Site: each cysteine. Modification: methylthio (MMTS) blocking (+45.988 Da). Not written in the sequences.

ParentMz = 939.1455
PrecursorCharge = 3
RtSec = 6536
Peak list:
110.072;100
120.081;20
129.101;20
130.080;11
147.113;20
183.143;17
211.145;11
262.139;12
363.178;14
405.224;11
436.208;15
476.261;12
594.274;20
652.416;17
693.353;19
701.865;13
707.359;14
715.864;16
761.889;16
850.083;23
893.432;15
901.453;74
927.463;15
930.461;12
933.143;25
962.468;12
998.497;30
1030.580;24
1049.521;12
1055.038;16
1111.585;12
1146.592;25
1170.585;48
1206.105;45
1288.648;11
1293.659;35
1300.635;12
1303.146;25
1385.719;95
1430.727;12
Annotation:
110.072 → H immonium
120.081 → F immonium
129.101 → y1-H2O
147.113 → y1
211.145 → b2
262.139 → y2
363.178 → internal-PGHA
405.224 → b4
436.208 → y4
476.261 → b5
594.274 → y6
693.353 → y13(2+)
707.359 → y7
715.864 → b14(2+)
761.889 → y14(2+)
893.432 → b17(2+)
901.453 → y26(3+)
933.143 → precursor-H2O(3+)
962.468 → b10
998.497 → b19(2+)
1030.580 → y10
1055.038 → b20(2+)
1111.585 → b21(2+)
1146.592 → b12
1170.585 → y22(2+)
1206.105 → y23(2+)
1288.648 → y12
1293.659 → b13
1303.146 → y25(2+)
1385.719 → y13
1430.727 → b14
Best hit: LPGHAGSVNELAFHPEEPIILSASSDK
ID confidence: firm
Calculated monoisotopic mass: 2814.4188 Da; Precursor mass error: -1.5 ppm; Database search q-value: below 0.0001; Source protein: U5 small nuclear ribonucleoprotein 40 kDa protein (RCJMB04_8n22, Q5ZKW7); Location: 354-380; Organism: Gallus gallus; Residues the ladder does not order: G3-H4, G6-E10, L11-A12, P18-I19, S22-A23

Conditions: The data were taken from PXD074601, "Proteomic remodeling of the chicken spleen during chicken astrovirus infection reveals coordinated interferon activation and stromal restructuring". The biological material was derived from Gallus gallus. Sample details: strain: specific-pathogen-free White Leghorn; material: spleen; time: 4 days post-infection. The sample was digested using trypsin. Measured on Q Exactive.